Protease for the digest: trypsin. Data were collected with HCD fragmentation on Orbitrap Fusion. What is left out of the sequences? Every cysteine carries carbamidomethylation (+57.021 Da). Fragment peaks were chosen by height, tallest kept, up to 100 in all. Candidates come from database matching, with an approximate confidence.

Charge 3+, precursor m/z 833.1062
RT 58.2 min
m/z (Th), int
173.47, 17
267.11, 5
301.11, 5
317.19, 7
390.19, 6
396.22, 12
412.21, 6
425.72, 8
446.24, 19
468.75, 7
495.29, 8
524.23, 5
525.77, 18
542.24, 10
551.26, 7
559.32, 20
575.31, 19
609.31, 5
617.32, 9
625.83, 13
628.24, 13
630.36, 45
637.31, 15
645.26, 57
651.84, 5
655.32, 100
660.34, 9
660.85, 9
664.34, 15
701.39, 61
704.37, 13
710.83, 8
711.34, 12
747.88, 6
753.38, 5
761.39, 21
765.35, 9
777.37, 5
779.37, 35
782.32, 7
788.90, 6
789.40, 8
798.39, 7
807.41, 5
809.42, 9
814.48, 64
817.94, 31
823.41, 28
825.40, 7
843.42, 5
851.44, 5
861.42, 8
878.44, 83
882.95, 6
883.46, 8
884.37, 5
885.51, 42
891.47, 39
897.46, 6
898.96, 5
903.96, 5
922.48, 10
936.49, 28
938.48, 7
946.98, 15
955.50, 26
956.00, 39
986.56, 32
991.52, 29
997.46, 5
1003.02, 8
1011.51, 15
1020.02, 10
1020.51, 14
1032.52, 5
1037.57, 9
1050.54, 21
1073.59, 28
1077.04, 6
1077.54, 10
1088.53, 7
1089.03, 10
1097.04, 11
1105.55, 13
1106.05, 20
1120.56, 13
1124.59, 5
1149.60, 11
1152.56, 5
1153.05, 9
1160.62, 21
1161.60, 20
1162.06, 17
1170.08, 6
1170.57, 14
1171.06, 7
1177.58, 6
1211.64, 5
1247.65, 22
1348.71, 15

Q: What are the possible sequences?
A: EHGFAIPAINVTSSSTAIAALEAAR (99%)

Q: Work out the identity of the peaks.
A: y3 = 317.19; y4 = 446.24; y5 = 559.32; y6 = 630.36; y7 = 701.39; y8 = 814.48; y9 = 885.51; y10 = 986.56; y11 = 1073.59; y12 = 1160.62; y13 = 1247.65; y14 = 1348.71; b2 = 267.11; b5 = 542.24; b6 = 655.32; b8 = 823.41; b8++ = 412.21; b9 = 936.49; b9++ = 468.75; b10 = 1050.54; b10++ = 525.77; b11 = 1149.60; b11++ = 575.31; b12++ = 625.83; b18++ = 898.96; b5-H2O = 524.23; b6-H2O = 637.31; b10-H2O = 1032.52; b13-H2O++ = 660.34; b16-NH3++ = 798.39; PAIN internal = 396.22; PAINV internal = 495.29; b13-H2O++ isotope = 660.85

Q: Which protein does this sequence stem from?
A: Fructose-bisphosphate aldolase (SJAG_01310, B6K0B6), residues 26 to 50.

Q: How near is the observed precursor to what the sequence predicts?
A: Calculated m/z 833.1064 implies an error of -0.2 ppm.